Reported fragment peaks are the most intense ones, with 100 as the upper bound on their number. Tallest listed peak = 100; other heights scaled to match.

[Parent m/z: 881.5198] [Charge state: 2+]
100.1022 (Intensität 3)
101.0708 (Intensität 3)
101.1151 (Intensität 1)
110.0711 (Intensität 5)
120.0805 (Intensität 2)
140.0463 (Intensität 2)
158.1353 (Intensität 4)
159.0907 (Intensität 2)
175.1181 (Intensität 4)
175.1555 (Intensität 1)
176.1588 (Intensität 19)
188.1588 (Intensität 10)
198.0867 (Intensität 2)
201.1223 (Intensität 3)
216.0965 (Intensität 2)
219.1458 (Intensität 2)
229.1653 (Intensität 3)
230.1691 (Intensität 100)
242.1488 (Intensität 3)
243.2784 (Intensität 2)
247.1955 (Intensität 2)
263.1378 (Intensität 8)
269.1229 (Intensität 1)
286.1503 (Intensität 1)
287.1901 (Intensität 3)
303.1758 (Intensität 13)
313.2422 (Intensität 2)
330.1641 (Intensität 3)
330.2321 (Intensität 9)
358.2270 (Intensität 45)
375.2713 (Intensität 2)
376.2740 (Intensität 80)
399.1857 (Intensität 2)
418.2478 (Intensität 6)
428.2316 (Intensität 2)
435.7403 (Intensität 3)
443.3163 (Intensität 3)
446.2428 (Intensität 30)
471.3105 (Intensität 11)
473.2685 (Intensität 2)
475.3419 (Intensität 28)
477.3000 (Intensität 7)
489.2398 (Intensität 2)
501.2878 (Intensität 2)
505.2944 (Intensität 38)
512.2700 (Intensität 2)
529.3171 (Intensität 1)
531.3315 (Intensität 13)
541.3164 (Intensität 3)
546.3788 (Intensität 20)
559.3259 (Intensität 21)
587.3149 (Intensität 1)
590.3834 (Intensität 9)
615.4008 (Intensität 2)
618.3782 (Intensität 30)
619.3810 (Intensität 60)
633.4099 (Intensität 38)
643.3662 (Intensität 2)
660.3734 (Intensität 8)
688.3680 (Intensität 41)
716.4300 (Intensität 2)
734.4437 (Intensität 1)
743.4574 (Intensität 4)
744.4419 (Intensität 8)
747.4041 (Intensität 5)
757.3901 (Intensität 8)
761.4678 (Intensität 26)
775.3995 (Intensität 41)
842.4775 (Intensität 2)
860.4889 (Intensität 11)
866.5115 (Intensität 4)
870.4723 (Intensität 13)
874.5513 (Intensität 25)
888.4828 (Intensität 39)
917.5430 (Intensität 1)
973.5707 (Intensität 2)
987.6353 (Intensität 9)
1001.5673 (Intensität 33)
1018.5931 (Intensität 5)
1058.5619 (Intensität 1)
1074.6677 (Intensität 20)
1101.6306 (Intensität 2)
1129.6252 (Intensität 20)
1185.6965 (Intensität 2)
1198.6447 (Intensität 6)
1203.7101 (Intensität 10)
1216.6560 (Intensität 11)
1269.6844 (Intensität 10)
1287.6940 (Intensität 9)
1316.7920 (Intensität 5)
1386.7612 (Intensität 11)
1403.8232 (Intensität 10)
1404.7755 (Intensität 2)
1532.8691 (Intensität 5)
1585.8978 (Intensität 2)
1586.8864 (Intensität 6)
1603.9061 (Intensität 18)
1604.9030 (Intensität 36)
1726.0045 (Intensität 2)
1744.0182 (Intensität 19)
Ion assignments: [(376.2740, "y1"), (475.3419, "y2"), (546.3788, "y3"), (633.4099, "y4"), (761.4678, "y5"), (874.5513, "y6"), (987.6353, "y7"), (1074.6677, "y8"), (1203.7101, "y9"), (1316.7920, "y10"), (1403.8232, "y11"), (446.2428, "b2"), (559.3259, "b3"), (688.3680, "b4"), (775.3995, "b5"), (888.4828, "b6"), (1001.5673, "b7"), (1129.6252, "b8"), (1216.6560, "b9"), (1287.6940, "b10"), (1386.7612, "b11"), (615.4008, "y4-H2O"), (743.4574, "y5-H2O"), (744.4419, "y5-NH3"), (1185.6965, "y9-H2O"), (428.2316, "b2-H2O"), (541.3164, "b3-H2O"), (757.3901, "b5-H2O"), (870.4723, "b6-H2O"), (1198.6447, "b9-H2O"), (1269.6844, "b10-H2O"), (418.2478, "a2"), (531.3315, "a3"), (660.3734, "a4"), (747.4041, "a5"), (860.4889, "a6"), (973.5707, "a7"), (1101.6306, "a8"), (198.0867, "internal QS-H2O"), (201.1223, "internal SL"), (216.0965, "internal QS"), (242.1488, "internal LQ"), (330.1641, "internal SLE"), (101.0708, "Q immonium"), (230.1691, "cleaved tag")]
Peptide candidates:
- [+229.1629]-ESLESLLQSAVK[+229.1629] (prob. 99%)
Modifications: a TMT 6/10/11-plex tag on the N-terminus and a TMT 6/10/11-plex tag on K12; Formula: C72[13C]8H138N16[15N]2O25; Monoisotopic mass: 1761.0290 Da; Precursor error: -2.2 ppm; Measured neutral mass: 1761.025 Da

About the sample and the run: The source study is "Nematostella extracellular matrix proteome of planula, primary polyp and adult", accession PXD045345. Taxon: Nematostella vectensis. Sample details: material: decellularized mesoglea (extracellular matrix). The peptides result from digestion with trypsin. MS instrument: Q Exactive.